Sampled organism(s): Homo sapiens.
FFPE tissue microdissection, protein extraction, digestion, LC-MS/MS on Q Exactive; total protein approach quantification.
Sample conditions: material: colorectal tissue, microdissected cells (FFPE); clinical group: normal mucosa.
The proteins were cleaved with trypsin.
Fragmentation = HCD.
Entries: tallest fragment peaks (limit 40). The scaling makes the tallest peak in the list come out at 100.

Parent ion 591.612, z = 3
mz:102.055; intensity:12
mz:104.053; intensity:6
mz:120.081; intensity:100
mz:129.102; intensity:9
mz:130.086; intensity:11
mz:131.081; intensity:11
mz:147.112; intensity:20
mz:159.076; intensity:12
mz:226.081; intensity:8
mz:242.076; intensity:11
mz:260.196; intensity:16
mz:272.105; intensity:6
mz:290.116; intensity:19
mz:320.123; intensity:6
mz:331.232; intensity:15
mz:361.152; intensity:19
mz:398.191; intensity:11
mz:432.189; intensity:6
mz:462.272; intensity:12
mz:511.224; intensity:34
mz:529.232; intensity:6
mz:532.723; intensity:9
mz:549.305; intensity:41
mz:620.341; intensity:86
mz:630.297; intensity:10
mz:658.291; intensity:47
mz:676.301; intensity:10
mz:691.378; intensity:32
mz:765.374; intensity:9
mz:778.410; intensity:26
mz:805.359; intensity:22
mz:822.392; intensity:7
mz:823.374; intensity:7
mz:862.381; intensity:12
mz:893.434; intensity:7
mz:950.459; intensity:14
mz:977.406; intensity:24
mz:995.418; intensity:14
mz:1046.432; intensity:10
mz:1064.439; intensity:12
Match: ENERFFGDSAASMAIK [high]
Mods: none | Formula: C76H117N21O26S | Calculated mass: 1771.8199 Da | Matched intensity: 94% | Bond coverage: 14 of 15 | Organism: Homo sapiens | Neutral mass: 1771.814 Da
Annotation: y1+ (147.112) | y2+ (260.196) | y3+ (331.232) | y4+ (462.272) | y5+ (549.305) | y6+ (620.341) | y7+ (691.378) | y8+ (778.410) | y9+ (893.434) | y10+ (950.459) | y14++ (765.374) | y15++ (822.392) | b4+ (529.232) | b5+ (676.301) | b6+ (823.374) | b8+ (995.418) | y1-H2O+ (129.102) | y1-NH3+ (130.086) | b2-H2O+ (226.081) | b4-H2O+ (511.224) | b5-H2O+ (658.291) | b6-H2O+ (805.359) | b7-H2O+ (862.381) | b7-NH3++ (432.189) | b8-H2O+ (977.406) | b9-H2O+ (1064.439) | b9-H2O++ (532.723) | a1+ (102.055) | internal-SA-CO (131.081) | internal-SA (159.076) | internal-ASM-H2O (272.105) | internal-ASM (290.116) | internal-FGD (320.123) | internal-AASM (361.152) | immonium M (104.053) | immonium F (120.081)